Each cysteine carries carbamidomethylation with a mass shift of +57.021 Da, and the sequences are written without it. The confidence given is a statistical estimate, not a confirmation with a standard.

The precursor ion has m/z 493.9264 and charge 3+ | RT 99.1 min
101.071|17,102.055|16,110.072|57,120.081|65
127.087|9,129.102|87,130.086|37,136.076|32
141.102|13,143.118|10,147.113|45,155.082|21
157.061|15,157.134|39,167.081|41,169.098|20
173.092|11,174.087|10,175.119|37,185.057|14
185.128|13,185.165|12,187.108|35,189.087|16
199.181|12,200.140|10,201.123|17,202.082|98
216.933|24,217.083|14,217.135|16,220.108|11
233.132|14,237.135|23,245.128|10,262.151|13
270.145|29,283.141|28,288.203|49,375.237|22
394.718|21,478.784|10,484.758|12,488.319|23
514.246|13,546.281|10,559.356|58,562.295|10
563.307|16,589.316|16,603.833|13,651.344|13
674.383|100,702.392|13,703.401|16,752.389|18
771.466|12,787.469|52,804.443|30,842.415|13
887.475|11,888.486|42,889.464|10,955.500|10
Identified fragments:
y1 175.119
y5 651.344
y6 752.389
b5 514.246
b4-NH3^2 169.098
Imm-E 102.055
Imm-F 120.081
Candidate: KPGACITTSELFR, fairly high, 90%
PTMs: only the fixed ones | Elemental formula: C64H106N18O20S | Monoisotopic mass: 1478.7551 Da | Precursor error: +1.5 ppm | Matched intensity: 11% | From protein: P2X purinoceptor 7 (P2RX7, Q99572) | Organism: Homo sapiens | Observed mass: 1478.757 Da

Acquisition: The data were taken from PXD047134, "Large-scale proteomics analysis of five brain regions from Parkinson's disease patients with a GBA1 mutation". Sampled organism(s): Homo sapiens. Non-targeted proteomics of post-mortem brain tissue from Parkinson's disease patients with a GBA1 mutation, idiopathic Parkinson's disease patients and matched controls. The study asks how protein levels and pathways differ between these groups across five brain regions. Tissue lysed in 5% SDS, S-Trap digestion with trypsin, nanoUPLC C18 (T3 HSS) 150 min gradient, Q Exactive HFX, data-dependent acquisition Top20. Conditions of this sample: material: brain tissue; clinical group: control. Digest: trypsin. Precursors were fragmented using HCD.